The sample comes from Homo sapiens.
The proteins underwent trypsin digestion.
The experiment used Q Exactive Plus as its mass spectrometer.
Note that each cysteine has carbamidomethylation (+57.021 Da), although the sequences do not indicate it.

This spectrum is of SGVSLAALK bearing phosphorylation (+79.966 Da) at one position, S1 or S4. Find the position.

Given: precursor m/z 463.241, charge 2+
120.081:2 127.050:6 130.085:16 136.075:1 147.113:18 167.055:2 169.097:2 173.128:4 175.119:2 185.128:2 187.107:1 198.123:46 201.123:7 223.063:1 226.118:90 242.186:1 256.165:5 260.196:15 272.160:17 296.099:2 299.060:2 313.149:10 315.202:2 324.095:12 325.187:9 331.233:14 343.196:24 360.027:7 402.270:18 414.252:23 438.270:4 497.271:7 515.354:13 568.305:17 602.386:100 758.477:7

The evidence from b3+ at 324.095, y6+ at 602.386 and y8+ at 758.477 fits S1 and not S4. The site turns out to be S1: S(ph)GVSLAALK.

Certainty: 99%
Interpreted peaks:
* 127.05 = b2-H3PO4+
* 130.09 = y1-NH3+
* 147.11 = y1+
* 169.10 = internal-VS-H2O
* 173.13 = internal-SL-CO
* 185.13 = internal-LA
* 187.11 = internal-VS
* 201.12 = internal-SL
* 226.12 = b3-H3PO4+
* 242.19 = y2-H2O+
* 256.17 = internal-LAA
* 260.20 = y2+
* 272.16 = internal-SLA
* 296.10 = a3+
* 313.15 = b4-H3PO4+
* 324.10 = b3+
* 331.23 = y3+
* 343.20 = internal-SLAA
* 402.27 = y4+
* 414.25 = p-H3PO4++
* 497.27 = b6-H3PO4+
* 515.35 = y5+
* 568.31 = b7-H3PO4+
* 602.39 = y6+
* 758.48 = y8+